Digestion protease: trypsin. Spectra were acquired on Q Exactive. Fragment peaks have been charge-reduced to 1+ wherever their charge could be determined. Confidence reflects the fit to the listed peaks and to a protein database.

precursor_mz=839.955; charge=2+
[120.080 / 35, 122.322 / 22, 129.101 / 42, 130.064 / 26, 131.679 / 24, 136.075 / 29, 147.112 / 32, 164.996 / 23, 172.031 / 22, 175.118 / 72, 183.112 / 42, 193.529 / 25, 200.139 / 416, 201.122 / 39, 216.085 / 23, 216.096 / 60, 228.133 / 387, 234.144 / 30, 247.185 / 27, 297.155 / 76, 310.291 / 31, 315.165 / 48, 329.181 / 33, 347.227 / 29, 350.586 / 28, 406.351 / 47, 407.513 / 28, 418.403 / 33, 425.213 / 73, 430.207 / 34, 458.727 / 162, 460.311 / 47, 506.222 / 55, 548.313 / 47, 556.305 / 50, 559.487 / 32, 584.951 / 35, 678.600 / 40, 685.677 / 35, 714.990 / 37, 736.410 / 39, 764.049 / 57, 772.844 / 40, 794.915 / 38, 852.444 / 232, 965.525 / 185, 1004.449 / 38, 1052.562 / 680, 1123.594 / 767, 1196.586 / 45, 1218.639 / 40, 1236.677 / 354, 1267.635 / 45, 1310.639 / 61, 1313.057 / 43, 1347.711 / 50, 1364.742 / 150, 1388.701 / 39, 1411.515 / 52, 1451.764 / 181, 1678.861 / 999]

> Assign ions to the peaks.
[(147.112, "y1"), (234.144, "y2"), (347.227, "y3"), (460.311, "y4"), (852.444, "y7"), (965.525, "y8"), (1052.562, "y9"), (1123.594, "y10"), (1236.677, "y11"), (1364.742, "y12"), (1451.764, "y13"), (228.133, "b2"), (315.165, "b3"), (556.305, "b5"), (129.101, "y1-H2O"), (1347.711, "y12-NH3"), (297.155, "b3-H2O"), (425.213, "b4-H2O"), (200.139, "a2"), (183.112, "int. LS-H2O"), (201.122, "int. LS"), (216.096, "int. SQ"), (329.181, "int. LSQ"), (506.222, "int. INYD"), (136.075, "immonium Y")]

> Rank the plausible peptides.
NLSQLASINYDLLSK (almost certain, 99%)